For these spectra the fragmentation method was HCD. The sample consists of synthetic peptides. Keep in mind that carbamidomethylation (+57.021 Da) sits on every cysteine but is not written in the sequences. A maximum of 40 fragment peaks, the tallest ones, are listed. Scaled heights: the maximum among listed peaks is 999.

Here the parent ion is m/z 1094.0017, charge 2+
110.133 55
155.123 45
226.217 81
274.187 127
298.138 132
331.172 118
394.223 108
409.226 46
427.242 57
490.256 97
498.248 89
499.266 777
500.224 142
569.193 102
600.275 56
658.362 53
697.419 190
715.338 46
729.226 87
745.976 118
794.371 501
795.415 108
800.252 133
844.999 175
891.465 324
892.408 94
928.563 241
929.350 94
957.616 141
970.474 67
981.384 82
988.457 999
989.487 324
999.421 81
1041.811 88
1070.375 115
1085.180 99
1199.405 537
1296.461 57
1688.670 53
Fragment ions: 891.465: y10, 999.421: b9, 794.371: b15^2+, 981.384: b9-18
Best match: HCEAACAKAAEPPPPTPAGPAS
Estimated confidence: tentative, 60%